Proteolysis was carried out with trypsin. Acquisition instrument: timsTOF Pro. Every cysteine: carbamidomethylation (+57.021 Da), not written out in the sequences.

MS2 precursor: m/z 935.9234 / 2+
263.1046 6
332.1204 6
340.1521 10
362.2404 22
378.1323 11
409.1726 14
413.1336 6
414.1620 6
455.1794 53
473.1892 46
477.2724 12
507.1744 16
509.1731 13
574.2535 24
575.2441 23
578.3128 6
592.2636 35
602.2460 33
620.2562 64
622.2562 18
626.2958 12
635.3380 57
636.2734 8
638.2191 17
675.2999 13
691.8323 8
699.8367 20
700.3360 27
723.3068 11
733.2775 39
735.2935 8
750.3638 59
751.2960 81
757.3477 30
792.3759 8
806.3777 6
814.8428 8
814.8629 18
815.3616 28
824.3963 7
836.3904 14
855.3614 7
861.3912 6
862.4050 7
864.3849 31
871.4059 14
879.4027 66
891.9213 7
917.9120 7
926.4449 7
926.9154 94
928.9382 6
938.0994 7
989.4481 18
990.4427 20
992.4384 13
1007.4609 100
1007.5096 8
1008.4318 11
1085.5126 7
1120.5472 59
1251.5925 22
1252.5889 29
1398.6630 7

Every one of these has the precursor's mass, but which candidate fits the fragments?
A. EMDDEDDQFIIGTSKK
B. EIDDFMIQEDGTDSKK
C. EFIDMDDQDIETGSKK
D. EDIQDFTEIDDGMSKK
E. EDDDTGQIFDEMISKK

B (EIDDFMIQEDGTDSKK). Matched fragment ions of the b and y series: 2 for A, 20 for B, 5 for C, 3 for D and 2 for E.

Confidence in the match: 99%
Ion assignments:
1007.4609 y9+
926.9154 parent-H2O++
751.2960 b6+
879.4027 y8+
620.2562 b5+
1120.5472 y10+
750.3638 y7+
635.3380 y6+
455.1794 b4-H2O+
473.1892 b4+
733.2775 b6-H2O+
592.2636 a5+
602.2460 b5-H2O+
864.3849 b7+
757.3477 y13++
1252.5889 y11+ iso1
815.3616 y14++ iso1
700.3360 y12++ iso1
362.2404 y3+
1251.5925 y11+
990.4427 y9-NH3+
699.8367 y12++
814.8629 y14++
989.4481 y9-H2O+
871.4059 y15++
836.3904 a7+
509.1731 int(DDFM)
992.4384 b8+
626.2958 y11++
477.2724 y4+
378.1323 int(DDF)
723.3068 a6+
340.1521 b3-H2O+
1398.6630 y12+
862.4050 y15-H2O++
861.3912 y8-H2O+
578.3128 y5+
263.1046 int(DF)